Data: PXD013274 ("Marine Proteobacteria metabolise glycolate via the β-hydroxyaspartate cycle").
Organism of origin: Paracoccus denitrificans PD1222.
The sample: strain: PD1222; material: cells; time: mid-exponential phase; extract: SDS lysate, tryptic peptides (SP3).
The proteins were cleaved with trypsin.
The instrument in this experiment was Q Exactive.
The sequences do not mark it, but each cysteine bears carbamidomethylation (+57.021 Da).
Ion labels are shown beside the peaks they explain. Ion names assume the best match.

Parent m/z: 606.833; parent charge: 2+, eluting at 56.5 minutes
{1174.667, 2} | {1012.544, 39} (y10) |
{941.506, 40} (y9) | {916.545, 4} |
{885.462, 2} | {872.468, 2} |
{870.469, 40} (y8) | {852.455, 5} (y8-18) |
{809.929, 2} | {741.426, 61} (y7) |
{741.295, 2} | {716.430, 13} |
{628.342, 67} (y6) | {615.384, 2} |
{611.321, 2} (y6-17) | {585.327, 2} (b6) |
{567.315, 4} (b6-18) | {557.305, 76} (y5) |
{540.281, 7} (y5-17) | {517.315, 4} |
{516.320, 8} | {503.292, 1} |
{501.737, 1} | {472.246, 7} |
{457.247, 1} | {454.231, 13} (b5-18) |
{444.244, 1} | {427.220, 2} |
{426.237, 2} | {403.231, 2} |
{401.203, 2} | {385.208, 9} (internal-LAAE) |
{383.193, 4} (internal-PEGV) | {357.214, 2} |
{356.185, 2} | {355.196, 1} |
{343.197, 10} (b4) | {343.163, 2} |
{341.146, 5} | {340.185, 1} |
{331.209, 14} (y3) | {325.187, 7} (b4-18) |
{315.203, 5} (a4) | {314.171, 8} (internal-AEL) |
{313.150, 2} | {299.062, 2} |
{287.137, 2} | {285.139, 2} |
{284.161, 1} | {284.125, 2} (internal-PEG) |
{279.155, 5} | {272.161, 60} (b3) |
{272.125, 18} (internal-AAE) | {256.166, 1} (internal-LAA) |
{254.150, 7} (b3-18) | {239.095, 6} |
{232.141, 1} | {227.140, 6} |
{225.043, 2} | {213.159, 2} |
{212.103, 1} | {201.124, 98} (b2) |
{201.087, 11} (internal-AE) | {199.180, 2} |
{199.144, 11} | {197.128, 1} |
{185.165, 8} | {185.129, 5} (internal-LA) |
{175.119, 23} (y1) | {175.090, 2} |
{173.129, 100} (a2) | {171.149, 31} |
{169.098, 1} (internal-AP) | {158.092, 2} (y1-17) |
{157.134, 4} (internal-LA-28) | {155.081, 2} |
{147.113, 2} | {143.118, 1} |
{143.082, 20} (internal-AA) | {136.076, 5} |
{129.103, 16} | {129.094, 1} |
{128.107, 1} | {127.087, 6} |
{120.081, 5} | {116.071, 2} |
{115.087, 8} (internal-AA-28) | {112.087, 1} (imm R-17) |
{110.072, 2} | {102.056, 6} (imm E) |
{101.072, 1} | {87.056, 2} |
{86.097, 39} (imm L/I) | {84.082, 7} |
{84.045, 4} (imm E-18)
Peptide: SLAAELAPEGVR (confidence 99%)
Mods: none | Chemical formula: C52H89N15O18 | Calculated monoisotopic mass: 1211.6510 Da | Explained intensity: 79% | Bond coverage: 8 of 11 | Protein match: Short-chain dehydrogenase/reductase SDR (Pden_1255, A1B1G6) | Residues: 163-174 | Species: Paracoccus denitrificans | Neutral mass: 1211.651 Da
Probable co-eluting peptide: VVSDKNEQTVTVLVER, charge 3, m/z 606.00; its peaks: b2 199.144, b4 401.203, y3 403.231, y5 615.384, y6 716.430, y8 916.545